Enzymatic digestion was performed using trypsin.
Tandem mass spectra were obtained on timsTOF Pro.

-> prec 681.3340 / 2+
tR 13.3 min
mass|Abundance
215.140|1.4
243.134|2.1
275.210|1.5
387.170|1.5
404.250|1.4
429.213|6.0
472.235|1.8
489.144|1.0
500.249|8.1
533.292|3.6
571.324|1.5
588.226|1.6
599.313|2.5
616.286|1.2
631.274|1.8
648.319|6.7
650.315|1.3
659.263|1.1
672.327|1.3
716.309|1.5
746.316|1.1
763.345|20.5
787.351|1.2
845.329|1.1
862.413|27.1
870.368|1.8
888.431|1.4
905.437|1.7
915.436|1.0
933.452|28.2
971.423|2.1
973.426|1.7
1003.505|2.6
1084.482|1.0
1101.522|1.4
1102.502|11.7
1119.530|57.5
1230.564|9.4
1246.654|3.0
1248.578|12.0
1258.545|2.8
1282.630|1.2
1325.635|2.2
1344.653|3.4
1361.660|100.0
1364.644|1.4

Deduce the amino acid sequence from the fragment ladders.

The neutral mass is 1360.653 Da for the 2+ precursor at m/z 681.3340.

Stepping through the y ions from the C-terminus, beginning from water plus a proton (19.018):
y2 275.210: +256.192 = possibly K + K
y3 404.250: +129.040 = E
y4 533.292: +129.042 = E
y5 648.319: +115.027 = D
y6 763.345: +115.026 = D
y7 862.413: +99.068 = V
y8 933.452: +71.039 = A
y9 1119.530: +186.078 = W
y10 1248.578: +129.048 = E
The last y ion falls 113.08 short of MH+, which corresponds to L/I

Reading from the N-terminal end, the b series starts at a proton (1.007):
b2 243.134: +242.127 = a gap that fits E + L/I, or K + N (order open)
b3 429.213: +186.079 = W
b4 500.249: +71.036 = A
b5 599.313: +99.064 = V

Combined: LEWAVDDEE[256.192 Da]. These steps give only the mass of each gap. L = Leu or Ile.

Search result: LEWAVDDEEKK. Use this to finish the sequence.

256.192 Da is KK, whose residues add up to 256.190.
Peptide mass: 1360.651 Da (calculated).

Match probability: 99%
Peak labels: 215.140 -> a2; 243.134 -> b2; 275.210 -> y2; 404.250 -> y3; 429.213 -> b3; 489.144 -> internal DDEE; 500.249 -> b4; 533.292 -> y4; 571.324 -> a5; 599.313 -> b5; 648.319 -> y5; 672.327 -> precursor-H2O++; 746.316 -> y6-NH3; 763.345 -> y6; 862.413 -> y7; 915.436 -> y8-H2O; 933.452 -> y8; 1101.522 -> y9-H2O; 1102.502 -> y9-NH3; 1119.530 -> y9; 1230.564 -> y10-H2O; 1248.578 -> y10; 1361.660 -> precursor